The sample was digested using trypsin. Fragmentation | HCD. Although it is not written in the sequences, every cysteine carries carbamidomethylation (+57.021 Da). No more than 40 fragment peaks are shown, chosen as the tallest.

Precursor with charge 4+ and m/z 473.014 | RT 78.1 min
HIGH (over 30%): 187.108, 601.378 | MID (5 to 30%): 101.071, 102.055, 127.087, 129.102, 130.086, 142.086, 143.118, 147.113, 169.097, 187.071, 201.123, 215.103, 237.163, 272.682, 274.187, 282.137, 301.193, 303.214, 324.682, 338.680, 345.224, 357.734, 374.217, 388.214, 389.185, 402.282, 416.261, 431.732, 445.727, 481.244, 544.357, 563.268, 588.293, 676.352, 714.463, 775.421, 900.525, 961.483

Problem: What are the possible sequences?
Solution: DVGPHRDLVGELGAAVRK
Confidence in the match: near certain
Other candidates: n/a

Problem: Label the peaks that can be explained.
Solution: 102.055 E immonium, 129.102 y1-H2O, 130.086 y1-NH3, 147.113 y1, 187.071 GE internal, 187.108 a2, 215.103 b2, 237.163 y4^2+, 272.682 y5^2+, 301.193 y6^2+, 303.214 y2, 357.734 y7^2+, 389.185 b7^2+, 402.282 y3, 445.727 b8^2+, 544.357 y5, 588.293 b11^2+, 601.378 y6, 714.463 y7, 900.525 y9

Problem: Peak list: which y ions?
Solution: y1, y2, y3, y4, y5, y6, y7 and y9.

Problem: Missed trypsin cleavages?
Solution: 2; cleavage was missed after R6 and R17.

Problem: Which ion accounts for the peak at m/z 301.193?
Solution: mz=301.193; ion=y6^2+; description=the last 6 residues (GAAVRK), charge 2+